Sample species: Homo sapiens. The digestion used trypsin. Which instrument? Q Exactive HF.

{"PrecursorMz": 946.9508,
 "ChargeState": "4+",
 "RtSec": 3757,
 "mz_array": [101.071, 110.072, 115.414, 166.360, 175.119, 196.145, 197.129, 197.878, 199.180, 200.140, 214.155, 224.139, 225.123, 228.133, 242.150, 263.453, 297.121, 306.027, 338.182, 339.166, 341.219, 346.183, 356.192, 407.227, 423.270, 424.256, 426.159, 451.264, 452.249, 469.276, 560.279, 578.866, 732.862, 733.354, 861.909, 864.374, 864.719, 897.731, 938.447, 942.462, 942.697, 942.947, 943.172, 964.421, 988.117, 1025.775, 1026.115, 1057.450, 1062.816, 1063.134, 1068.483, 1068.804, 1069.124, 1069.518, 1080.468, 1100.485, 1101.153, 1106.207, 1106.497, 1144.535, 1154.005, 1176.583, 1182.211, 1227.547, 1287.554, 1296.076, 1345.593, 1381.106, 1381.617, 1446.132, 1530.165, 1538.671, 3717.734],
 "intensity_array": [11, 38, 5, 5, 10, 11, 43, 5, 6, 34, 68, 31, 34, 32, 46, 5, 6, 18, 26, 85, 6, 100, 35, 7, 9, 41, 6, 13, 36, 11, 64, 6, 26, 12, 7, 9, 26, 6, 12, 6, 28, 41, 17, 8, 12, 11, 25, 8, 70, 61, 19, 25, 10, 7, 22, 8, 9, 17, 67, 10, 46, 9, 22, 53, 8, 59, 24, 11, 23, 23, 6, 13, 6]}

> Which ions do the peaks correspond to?
346.183 = y3; 339.166 = b3-NH3; 214.155 = a2; 560.279 = y5; 1296.076 = y21²⁺; 1227.547 = y20²⁺; 242.150 = b2; 1154.005 = y19²⁺; 942.947 = prec-NH3⁴⁺+i; 110.072 = immonium H; 452.249 = b4-NH3; 356.192 = b3; 225.123 = b2-NH3; 200.140 = internal LN-CO; 228.133 = internal LN; 224.139 = b2-H2O; 942.697 = prec-NH3⁴⁺; 732.862 = y13²⁺; 338.182 = b3-H2O; 1026.115 = y26³⁺+i; 1345.593 = y22²⁺; 1381.617 = y23²⁺+i; 1080.468 = y18²⁺; 1068.483 = y27³⁺; 451.264 = b4-H2O; 1381.106 = y23²⁺; 101.071 = a1; 469.276 = b4; 1025.775 = y26³⁺; 175.119 = y1; 864.374 = y21³⁺; 1287.554 = y21-NH3²⁺; 861.909 = y15²⁺; 341.219 = internal LNI; 942.462 = prec-H2O⁴⁺

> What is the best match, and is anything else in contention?
QLNIIQNAEAVHFFC(+57.02)NYEESRGNYLVDVDGNR, very strong

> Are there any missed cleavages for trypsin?
1, after R21.